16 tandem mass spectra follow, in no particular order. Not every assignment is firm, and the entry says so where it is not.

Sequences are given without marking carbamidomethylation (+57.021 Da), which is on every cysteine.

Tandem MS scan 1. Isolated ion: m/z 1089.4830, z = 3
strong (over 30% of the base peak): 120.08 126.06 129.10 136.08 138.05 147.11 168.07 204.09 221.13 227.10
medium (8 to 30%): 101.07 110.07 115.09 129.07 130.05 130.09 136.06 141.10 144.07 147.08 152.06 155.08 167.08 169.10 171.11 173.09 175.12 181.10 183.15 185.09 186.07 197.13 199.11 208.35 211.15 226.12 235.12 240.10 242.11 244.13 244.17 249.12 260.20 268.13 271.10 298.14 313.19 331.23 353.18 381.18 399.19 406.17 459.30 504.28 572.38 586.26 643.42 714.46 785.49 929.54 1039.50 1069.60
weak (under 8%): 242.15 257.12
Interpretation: TFYSSSAFS[Phospho]PSSETPEATSSGM[Oxidation]GSAAALQALK isolated at M+2 (confidence 0.25); TFYSSSAFSPSSETPEATS[Phospho]SGM[Oxidation]GSAAALQALK isolated at M+2 (confidence 0.15); TFYSSSAFSPSSETPEATSS[Phospho]GM[Oxidation]GSAAALQALK isolated at M+2 (confidence 0.10); TFYSSS[Phospho]AFSPSSETPEATSSGM[Oxidation]GSAAALQALK isolated at M+2 (confidence 0.10)
Localization is not certain.
Explained peaks under the best match: 147.11 y(1) | 260.20 y(2) | 331.23 y(3) | 459.30 y(4) | 572.38 y(5) | 643.42 y(6) | 714.46 y(7) | 785.49 y(8) | 929.54 y(10) | 249.12 b(2) | 129.10 y(1)-H2O | 130.09 y(1)-NH3 | 1069.60 y(12)-CH4SO | 221.13 a(2) | 298.14 int PEA | 313.19 int ALQ | 399.19 int TPEA | 101.07 imm Q | 120.08 imm F | 136.08 imm Y

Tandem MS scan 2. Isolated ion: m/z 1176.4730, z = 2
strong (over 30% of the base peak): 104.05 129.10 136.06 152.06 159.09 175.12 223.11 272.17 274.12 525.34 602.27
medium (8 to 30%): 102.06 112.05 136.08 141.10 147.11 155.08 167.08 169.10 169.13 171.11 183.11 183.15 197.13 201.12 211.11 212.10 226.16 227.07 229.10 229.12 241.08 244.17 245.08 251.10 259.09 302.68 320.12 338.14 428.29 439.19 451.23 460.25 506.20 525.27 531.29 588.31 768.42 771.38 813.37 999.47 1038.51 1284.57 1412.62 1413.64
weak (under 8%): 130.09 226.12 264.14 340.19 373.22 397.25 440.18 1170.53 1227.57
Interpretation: SYSWMNAGAGGGGGGGGGGGS[Phospho]GASTPR isolated at M+2 (confidence 0.98)
Explained peaks: 175.12 y(1) | 272.17 y(2) | 373.22 y(3) | 460.25 y(4) | 531.29 y(5) | 588.31 y(6) | 251.10 b(2) | 338.14 b(3) | 771.38 y(9)-H3PO4 | 999.47 y(13)-H3PO4 | 1170.53 y(16)-H3PO4 | 1284.57 y(18)-H3PO4 | 1412.62 y(20)-H3PO4 | 320.12 b(3)-H2O | 506.20 b(4)-H2O | 223.11 a(2) | 229.10 int GGGG | 104.05 imm M | 136.08 imm Y | 159.09 imm W

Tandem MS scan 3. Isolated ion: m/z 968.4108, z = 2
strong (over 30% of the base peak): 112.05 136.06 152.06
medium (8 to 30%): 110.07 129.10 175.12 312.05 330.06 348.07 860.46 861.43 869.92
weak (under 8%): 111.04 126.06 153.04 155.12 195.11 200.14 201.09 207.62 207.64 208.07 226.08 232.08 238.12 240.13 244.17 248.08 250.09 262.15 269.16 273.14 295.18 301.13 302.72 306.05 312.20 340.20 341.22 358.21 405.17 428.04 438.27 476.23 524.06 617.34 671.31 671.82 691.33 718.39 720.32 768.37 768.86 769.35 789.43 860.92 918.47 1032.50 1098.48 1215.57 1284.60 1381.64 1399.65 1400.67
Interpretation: KASAPS[Phospho]S[Phospho]NGDAATGANISR isolated at M+1 (confidence 0.45); KAS[Phospho]APSS[Phospho]NGDAATGANISR isolated at M+1 (confidence 0.30); KAS[Phospho]APS[Phospho]SNGDAATGANISR isolated at M+1 (confidence 0.10)
Localization is not certain.
Explained peaks under the best match: 175.12 y(1) | 262.15 y(2) | 617.34 y(6) | 718.39 y(7) | 789.43 y(8) | 860.46 y(9) | 1032.50 y(11) | 200.14 b(2) | 358.21 b(4) | 1215.57 y(13)-H3PO4 | 269.16 b(3)-H2O | 340.20 b(4)-H2O

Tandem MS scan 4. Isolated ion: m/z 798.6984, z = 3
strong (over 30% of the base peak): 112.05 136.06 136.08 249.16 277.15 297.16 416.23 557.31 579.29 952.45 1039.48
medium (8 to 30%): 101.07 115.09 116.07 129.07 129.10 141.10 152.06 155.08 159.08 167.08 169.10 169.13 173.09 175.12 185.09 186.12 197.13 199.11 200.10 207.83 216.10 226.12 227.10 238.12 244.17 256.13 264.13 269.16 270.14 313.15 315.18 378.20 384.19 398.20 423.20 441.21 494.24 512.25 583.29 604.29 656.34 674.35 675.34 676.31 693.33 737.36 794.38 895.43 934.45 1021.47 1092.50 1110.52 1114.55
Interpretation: YITPAQPSAGAGAASGTTNYTAS[Phospho]R isolated at M+1 (confidence 0.85); YITPAQPSAGAGAASGTTNYT[Phospho]ASR isolated at M+1 (confidence 0.05)
Localization is not certain.
Explained peaks under the best match: 175.12 y(1) | 277.15 b(2) | 378.20 b(3) | 674.35 b(6) | 1114.55 b(12) | 315.18 y(3)-H3PO4 | 416.23 y(4)-H3PO4 | 579.29 y(5)-H3PO4 | 693.33 y(6)-H3PO4 | 794.38 y(7)-H3PO4 | 895.43 y(8)-H3PO4 | 952.45 y(9)-H3PO4 | 1039.48 y(10)-H3PO4 | 1110.52 y(11)-H3PO4 | 656.34 b(6)-H2O | 249.16 a(2) | 129.07 int AG | 141.10 int PA-CO | 155.08 int TA-H2O | 159.08 int SA | 167.08 int PS-H2O | 169.10 int PA | 173.09 int TA | 185.09 int PS | 199.11 int TP | 200.10 int AQ | 216.10 int TN | 226.12 int QP | 238.12 int PSA-H2O | 256.13 int PSA | 270.14 int TPA | 297.16 int PAQ | 313.15 int QPS | 384.19 int AQPS | 398.20 int TPAQ | 441.21 int PSAGAG | 101.07 imm Q | 136.08 imm Y

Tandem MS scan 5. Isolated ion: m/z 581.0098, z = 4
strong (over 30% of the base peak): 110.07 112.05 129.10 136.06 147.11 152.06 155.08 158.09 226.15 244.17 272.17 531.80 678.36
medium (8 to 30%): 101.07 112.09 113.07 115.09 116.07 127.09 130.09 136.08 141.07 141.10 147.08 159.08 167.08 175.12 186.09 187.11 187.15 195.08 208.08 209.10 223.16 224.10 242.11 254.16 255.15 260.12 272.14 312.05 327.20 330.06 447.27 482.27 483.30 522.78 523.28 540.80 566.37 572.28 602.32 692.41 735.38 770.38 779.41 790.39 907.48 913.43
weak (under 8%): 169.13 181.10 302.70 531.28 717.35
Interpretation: NASTDALRGS[Phospho]PDHTTNGETAPK isolated at M+1 (confidence 0.25); NAS[Phospho]TDALRGSPDHTTN[Deamidated]GETAPK (confidence 0.10); NAS[Phospho]TDALRGSPDHTTNGETAPK isolated at M+1 (confidence 0.05); NASTDALRGSPDHTT[Phospho]NGETAPK isolated at M+1 (confidence 0.05)
Explained peaks under the best match: 147.11 y(1) | 244.17 y(2) | 602.32 y(6) | 186.09 b(2) | 129.10 y(1)-H2O | 130.09 y(1)-NH3 | 226.15 y(2)-H2O | 158.09 a(2) | 110.07 imm H | 112.09 imm R-NH3

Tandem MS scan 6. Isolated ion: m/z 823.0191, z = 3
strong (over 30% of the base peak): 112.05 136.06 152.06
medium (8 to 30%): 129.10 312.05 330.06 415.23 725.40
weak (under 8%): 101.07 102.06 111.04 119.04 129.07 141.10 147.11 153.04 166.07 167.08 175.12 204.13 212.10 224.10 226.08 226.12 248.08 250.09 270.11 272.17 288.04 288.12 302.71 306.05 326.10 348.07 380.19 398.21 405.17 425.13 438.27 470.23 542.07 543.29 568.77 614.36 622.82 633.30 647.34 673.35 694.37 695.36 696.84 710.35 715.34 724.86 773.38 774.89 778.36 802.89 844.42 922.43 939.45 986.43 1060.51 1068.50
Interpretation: QQQQQQQQQQDRES[Phospho]DRGDR isolated at M+1 (confidence 0.25); GGSGGSGEYHDALEHLEES[Phospho]AKEK (confidence 0.15)
Different peptides fit this precursor.
Explained peaks under the best match: 175.12 y(1) | 101.07 a(1) | 102.06 imm E

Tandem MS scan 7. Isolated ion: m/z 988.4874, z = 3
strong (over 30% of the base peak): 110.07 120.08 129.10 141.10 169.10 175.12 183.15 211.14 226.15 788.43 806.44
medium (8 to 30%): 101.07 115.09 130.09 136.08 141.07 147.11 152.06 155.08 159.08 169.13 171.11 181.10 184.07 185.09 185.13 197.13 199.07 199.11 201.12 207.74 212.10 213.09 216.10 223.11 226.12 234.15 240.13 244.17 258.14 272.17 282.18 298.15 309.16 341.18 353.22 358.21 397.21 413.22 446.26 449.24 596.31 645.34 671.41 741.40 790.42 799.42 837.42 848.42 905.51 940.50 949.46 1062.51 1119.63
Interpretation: GTDPKDENITVVGGHS[Phospho]GVTIVPLFSQSK isolated at M+1 (confidence 0.50); GTDPKDENITVVGGHSGVT[Phospho]IVPLFSQSK isolated at M+1 (confidence 0.20); GTDPKDENIT[Phospho]VVGGHSGVTIVPLFSQSK isolated at M+1 (confidence 0.10)
Localization is not certain.
Explained peaks under the best match: 147.11 y(1) | 234.15 y(2) | 449.24 y(4) | 596.31 y(5) | 806.44 y(7) | 905.51 y(8) | 159.08 b(2) | 129.10 y(1)-H2O | 130.09 y(1)-NH3 | 788.43 y(7)-H2O | 141.07 b(2)-H2O | 240.13 int GVT-H2O | 258.14 int GVT | 341.18 int DPK | 358.21 int PLF | 101.07 imm Q | 110.07 imm H | 120.08 imm F

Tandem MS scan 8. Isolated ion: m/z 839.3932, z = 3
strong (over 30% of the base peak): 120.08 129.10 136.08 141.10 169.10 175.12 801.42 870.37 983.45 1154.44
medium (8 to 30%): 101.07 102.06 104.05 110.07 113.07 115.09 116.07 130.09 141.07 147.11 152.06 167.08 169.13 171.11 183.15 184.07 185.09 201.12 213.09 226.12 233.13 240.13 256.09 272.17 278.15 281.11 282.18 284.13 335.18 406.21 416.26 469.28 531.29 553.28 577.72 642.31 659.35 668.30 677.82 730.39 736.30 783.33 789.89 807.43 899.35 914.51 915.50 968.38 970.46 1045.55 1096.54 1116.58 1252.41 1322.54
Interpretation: VKADRDESS[Phospho]PYAAMLAAQDVAAR isolated at M+1 (confidence 0.40); VKADRDESSPY[Phospho]AAMLAAQDVAAR isolated at M+1 (confidence 0.35); VKADRDES[Phospho]SPYAAMLAAQDVAAR isolated at M+1 (confidence 0.10)
Localization is not certain.
Explained peaks under the best match: 175.12 y(1) | 416.26 y(4) | 531.29 y(5) | 659.35 y(6) | 730.39 y(7) | 801.42 y(8) | 914.51 y(9) | 1045.55 y(10) | 1116.58 y(11) | 282.18 b(3)-NH3 | 141.10 b(3)-H2O^2 | 970.46 b(9)-H3PO4 | 101.07 imm Q | 102.06 imm E | 104.05 imm M | 136.08 imm Y

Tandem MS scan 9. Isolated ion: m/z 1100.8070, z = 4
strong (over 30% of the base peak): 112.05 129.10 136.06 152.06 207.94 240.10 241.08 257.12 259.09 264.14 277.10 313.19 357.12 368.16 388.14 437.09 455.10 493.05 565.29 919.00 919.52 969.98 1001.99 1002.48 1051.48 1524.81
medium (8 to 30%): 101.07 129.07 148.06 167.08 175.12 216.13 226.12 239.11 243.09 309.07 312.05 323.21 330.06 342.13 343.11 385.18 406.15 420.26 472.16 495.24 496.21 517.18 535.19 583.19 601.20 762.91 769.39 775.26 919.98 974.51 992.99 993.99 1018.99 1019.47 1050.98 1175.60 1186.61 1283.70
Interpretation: VTS[Phospho]PPPKPAPTQQQQQQQQQQQPSKPSGPPPVAEKPSSFK isolated at M+2 (confidence 0.40); VT[Phospho]SPPPKPAPTQQQQQQQQQQQPSKPSGPPPVAEKPSSFK isolated at M+2 (confidence 0.10); VTSPPPKPAPT[Phospho]QQQQQQQQQQQPSKPSGPPPVAEKPSSFK isolated at M+2 (confidence 0.05)
Localization is not certain.
Explained peaks under the best match: 565.29 y(5) | 1283.70 y(12) | 1524.81 y(15) | 762.91 y(15)^2 | 919.00 y(18)^2 | 129.10 y(1)-H2O | 974.51 y(19)-NH3^2 | 385.18 b(7)-H2O^2 | 101.07 imm Q

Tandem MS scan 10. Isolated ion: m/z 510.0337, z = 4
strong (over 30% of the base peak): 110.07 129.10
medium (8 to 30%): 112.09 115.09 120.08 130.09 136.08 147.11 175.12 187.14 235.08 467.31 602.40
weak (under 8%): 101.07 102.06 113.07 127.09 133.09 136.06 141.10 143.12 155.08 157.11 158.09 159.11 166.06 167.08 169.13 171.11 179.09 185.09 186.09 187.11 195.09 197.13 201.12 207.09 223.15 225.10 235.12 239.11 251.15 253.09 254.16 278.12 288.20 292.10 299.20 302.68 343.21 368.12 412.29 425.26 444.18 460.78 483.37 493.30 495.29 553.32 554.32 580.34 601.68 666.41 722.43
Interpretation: KGLLVPTTTSDQELQHLR isolated at M+1 (confidence 0.90)
Explained peaks: 175.12 y(1) | 288.20 y(2) | 425.26 y(3) | 553.32 y(4) | 666.41 y(5) | 299.20 b(3) | 412.29 b(4) | 157.11 y(1)-H2O | 158.09 y(1)-NH3 | 141.10 b(3)-H2O^2 | 101.07 imm Q | 102.06 imm E | 110.07 imm H | 112.09 imm R-NH3 | 554.32 y(4) 13C

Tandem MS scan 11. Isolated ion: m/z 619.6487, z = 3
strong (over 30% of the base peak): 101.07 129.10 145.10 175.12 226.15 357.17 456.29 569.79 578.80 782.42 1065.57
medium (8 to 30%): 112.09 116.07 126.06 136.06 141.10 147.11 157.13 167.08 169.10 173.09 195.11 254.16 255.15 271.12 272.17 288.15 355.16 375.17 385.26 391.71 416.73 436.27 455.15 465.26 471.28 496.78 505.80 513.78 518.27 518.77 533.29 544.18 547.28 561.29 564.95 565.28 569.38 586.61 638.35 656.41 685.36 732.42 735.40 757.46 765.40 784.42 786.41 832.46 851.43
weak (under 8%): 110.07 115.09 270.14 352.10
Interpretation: RPLS[Phospho]PAQPPPPPPAPEK isolated at M+1 (confidence 0.85); RPLS[Phospho]PAQ[Deamidated]PPPPPPAPEK (confidence 0.05)
The 1 Da shift has two readings: isotope or deamidation.
Explained peaks under the best match: 147.11 y(1) | 638.35 y(6) | 735.40 y(7) | 832.46 y(8) | 416.73 y(8)^2 | 465.26 y(9)^2 | 513.78 y(10)^2 | 254.16 b(2) | 561.29 b(10)^2 | 129.10 y(1)-H2O | 175.12 b(3)-H2O^2 | 436.27 b(4)-H3PO4 | 732.42 b(7)-H3PO4 | 101.07 imm Q | 112.09 imm R-NH3

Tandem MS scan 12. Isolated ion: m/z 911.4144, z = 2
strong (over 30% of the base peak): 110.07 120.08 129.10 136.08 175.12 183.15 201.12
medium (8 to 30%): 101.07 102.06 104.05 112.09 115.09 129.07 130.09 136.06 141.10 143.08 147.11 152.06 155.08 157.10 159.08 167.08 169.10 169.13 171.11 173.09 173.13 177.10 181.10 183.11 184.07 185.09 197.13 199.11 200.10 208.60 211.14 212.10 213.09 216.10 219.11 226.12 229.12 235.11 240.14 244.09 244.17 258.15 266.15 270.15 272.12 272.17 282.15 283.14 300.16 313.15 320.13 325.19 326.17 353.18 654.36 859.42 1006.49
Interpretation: EVAAFAQFGS[Phospho]DLDAATK isolated at M+1 (confidence 0.40); EVAAFAQFGSDLDAAT[Phospho]K isolated at M+1 (confidence 0.15)
Localization is not certain.
Explained peaks under the best match: 147.11 y(1) | 229.12 b(2) | 300.16 b(3) | 129.10 y(1)-H2O | 130.09 y(1)-NH3 | 859.42 y(9)-H3PO4 | 1006.49 y(10)-H3PO4 | 282.15 b(3)-H2O | 353.18 b(4)-H2O | 102.06 a(1) | 201.12 a(2) | 101.07 imm Q | 120.08 imm F

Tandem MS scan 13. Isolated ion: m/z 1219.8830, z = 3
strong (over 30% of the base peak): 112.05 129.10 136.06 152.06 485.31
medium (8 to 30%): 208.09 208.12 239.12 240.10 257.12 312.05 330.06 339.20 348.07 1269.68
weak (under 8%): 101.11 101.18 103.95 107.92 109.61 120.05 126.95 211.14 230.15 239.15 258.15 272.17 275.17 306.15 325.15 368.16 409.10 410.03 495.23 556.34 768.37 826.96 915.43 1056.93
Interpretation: no confident match

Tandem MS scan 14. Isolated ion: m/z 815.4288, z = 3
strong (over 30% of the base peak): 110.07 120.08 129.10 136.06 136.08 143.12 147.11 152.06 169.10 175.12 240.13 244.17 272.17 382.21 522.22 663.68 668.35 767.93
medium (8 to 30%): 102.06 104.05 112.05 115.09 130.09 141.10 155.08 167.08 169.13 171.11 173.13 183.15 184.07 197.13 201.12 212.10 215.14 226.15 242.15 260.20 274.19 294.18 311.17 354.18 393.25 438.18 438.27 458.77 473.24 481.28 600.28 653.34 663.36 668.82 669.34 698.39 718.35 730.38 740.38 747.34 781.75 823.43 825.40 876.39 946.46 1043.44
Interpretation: RNTS[Phospho]AAHGPAPPVVAAAAPAAAAVPK isolated at M+1 (confidence 0.25); RNT[Phospho]SAAHGPAPPVVAAAAPAAAAVPK isolated at M+1 (confidence 0.15); GLARQFHQATDVNKYISGAAAPK isolated at M+1 (confidence 0.05)
Explained peaks under the best match: 147.11 y(1) | 244.17 y(2) | 438.18 b(8)^2 | 1043.44 b(10) | 522.22 b(10)^2 | 668.82 b(13)^2 | 718.35 b(14)^2 | 129.10 y(1)-H2O | 130.09 y(1)-NH3 | 226.15 y(2)-H2O | 473.24 b(10)-H3PO4^2 | 740.38 b(16)-H3PO4^2 | 240.13 int AAP | 242.15 int VAA | 294.18 int PPV | 311.17 int AAAP | 382.21 int PAAAA | 393.25 int PPVV | 438.27 int PVVAA | 481.28 int PAAAAV | 110.07 imm H

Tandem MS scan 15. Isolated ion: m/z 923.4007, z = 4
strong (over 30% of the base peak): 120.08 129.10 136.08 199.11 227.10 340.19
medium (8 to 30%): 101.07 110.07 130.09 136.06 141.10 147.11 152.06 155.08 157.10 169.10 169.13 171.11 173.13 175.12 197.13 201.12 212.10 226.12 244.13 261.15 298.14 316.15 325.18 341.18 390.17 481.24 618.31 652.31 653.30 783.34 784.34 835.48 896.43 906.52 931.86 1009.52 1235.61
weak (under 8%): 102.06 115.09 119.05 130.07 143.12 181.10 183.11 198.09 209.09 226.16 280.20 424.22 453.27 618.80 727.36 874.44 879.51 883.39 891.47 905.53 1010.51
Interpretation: LDM[Oxidation]KDEDRTN[Deamidated]TFCGT[Phospho]PEYLAPELLMGNGYNK isolated at M+1 (confidence 0.70); LDM[Oxidation]KDEDRTNTFCGT[Phospho]PEYLAPELLMGNGYNK isolated at M+2 (confidence 0.10)
The 1 Da shift has two readings: isotope or deamidation.
Explained peaks under the best match: 147.11 y(1) | 261.15 y(2) | 424.22 y(3) | 481.24 y(4) | 298.14 y(5)^2 | 652.31 y(6) | 783.34 y(7) | 896.43 y(8) | 1009.52 y(9) | 1235.61 y(11) | 618.31 y(11)^2 | 129.10 y(1)-H2O | 130.09 y(1)-NH3 | 244.13 y(2)-NH3 | 201.12 a(2) | 340.19 int PEL | 390.17 int PEY | 453.27 int PELL | 102.06 imm E | 120.08 imm F | 136.08 imm Y

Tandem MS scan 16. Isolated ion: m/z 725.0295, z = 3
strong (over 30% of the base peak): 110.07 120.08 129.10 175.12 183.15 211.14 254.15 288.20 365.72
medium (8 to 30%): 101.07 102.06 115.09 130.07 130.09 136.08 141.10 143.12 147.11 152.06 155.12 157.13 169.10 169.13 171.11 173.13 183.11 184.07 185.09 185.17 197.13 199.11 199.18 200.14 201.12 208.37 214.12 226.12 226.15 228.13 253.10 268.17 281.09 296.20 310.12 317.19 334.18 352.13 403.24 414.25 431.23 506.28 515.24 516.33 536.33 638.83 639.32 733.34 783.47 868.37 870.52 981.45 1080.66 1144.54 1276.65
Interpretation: S[Phospho]IAPIYGIPVVLHTDHCAK isolated at M+2 (confidence 0.90)
Explained peaks: 147.11 y(1) | 515.24 y(4) | 868.37 y(7) | 981.45 y(8) | 1276.65 y(11) | 638.83 y(11)^2 | 281.09 b(2) | 352.13 b(3) | 129.10 y(1)-H2O | 130.09 y(1)-NH3 | 200.14 y(2)-H2O | 201.12 y(2)-NH3 | 183.11 b(2)-H3PO4 | 254.15 b(3)-H3PO4 | 253.10 a(2) | 268.17 int GIP | 296.20 int PVV | 334.18 int IYG | 431.23 int PIYG | 110.07 imm H | 136.08 imm Y

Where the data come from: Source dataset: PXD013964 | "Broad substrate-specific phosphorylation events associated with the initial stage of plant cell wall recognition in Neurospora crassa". The biological source of the sample is Neurospora crassa. Proteolysis was carried out with trypsin. Spectra were acquired on Q Exactive.